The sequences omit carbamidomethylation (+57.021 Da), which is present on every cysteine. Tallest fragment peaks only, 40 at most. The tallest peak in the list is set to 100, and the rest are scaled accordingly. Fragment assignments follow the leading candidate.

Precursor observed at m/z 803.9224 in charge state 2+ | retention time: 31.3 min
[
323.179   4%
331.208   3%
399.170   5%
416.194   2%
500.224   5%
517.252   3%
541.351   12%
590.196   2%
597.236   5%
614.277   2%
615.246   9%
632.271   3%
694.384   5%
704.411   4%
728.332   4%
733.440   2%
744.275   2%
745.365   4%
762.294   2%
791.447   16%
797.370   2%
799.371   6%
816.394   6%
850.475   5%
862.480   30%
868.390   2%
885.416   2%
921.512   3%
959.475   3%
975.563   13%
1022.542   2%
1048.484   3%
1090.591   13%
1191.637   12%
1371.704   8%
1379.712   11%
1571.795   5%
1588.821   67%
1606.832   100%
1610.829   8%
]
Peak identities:
  331.208 y3
  541.351 y5
  704.411 y6
  791.447 y7
  862.480 y8
  975.563 y9
  1090.591 y10
  1191.637 y11
  1379.712 y13
  416.194 b4
  517.252 b5
  632.271 b6
  745.365 b7
  816.394 b8
  399.170 b4-17
  500.224 b5-17
  615.246 b6-17
  728.332 b7-17
  799.371 b8-17
  885.416 b9-18
  1048.484 b10-18
  1606.832 parent
Peptide call: QVGMTDIASYPIGVR, very strong, 99%
PTMs: none
Formula: C70H115N19O22S
Calculated mass: 1605.8185 Da
Explained intensity: 68%
Bond coverage: 9 of 14
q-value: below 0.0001
Precursor neutral mass: 1605.830 Da
Order not fixed by the main ion series: Q1-V2, G3-M4, P11-I12, G13-R15

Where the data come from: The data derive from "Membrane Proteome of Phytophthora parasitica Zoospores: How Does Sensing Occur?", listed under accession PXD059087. Sampled organism(s): Phytophthora nicotianae. Experimental condition: material: zoospore flagella membrane fraction; time: zoospore stage; medium: V8 liquid medium, then 2% water agar for 7 days, zoospores released in water; extract: membrane-enriched (Mem-PER), SDS-PAGE gel band in-gel tryptic digest. Proteolysis: trypsin. The instrument in this experiment was timsTOF Pro.